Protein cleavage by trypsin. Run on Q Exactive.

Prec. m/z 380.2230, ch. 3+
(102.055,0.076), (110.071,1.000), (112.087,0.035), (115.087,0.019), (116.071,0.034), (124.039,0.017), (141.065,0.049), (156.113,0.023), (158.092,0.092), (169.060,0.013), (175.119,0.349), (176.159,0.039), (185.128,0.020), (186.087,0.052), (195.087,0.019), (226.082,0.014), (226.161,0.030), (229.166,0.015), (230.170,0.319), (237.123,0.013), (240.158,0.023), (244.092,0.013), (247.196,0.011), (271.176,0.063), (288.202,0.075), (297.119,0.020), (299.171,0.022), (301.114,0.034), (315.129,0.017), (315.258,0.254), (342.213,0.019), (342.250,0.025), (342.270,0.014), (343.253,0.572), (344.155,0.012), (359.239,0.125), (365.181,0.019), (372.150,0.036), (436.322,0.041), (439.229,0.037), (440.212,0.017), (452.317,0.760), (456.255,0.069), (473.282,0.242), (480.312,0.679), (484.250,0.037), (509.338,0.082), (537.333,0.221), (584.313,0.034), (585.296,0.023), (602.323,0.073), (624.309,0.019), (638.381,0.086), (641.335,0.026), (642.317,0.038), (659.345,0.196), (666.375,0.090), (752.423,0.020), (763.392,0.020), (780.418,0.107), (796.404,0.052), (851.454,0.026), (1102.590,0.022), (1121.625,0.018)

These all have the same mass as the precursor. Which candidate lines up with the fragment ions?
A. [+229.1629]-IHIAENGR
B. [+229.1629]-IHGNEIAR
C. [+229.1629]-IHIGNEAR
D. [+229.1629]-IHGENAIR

D fits best. Count the b and y ions that match: 5 for A, 9 for B, 5 for C and 13 for D.

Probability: 99%
Ions assigned: 175.12 [y1] | 288.20 [y2] | 359.24 [y3] | 473.28 [y4] | 602.32 [y5] | 659.35 [y6] | 796.40 [y7] | 343.25 [b1] | 480.31 [b2] | 537.33 [b3] | 666.38 [b4] | 780.42 [b5] | 851.45 [b6] | 158.09 [y1-NH3] | 271.18 [y2-NH3] | 342.21 [y3-NH3] | 456.26 [y4-NH3] | 584.31 [y5-H2O] | 585.30 [y5-NH3] | 641.34 [y6-H2O] | 642.32 [y6-NH3] | 763.39 [b5-NH3] | 315.26 [a1] | 452.32 [a2] | 509.34 [a3] | 638.38 [a4] | 752.42 [a5] | 185.13 [internal-AI] | 186.09 [internal-NA] | 195.09 [internal-HG] | 226.08 [internal-EN-H2O] | 244.09 [internal-EN] | 297.12 [internal-ENA-H2O] | 299.17 [internal-NAI] | 301.11 [internal-GEN] | 315.13 [internal-ENA] | 372.15 [internal-GENA] | 102.06 [imm(E)] | 110.07 [imm(H)] | 112.09 [imm(R-NH3)] | 230.17 [intact tag]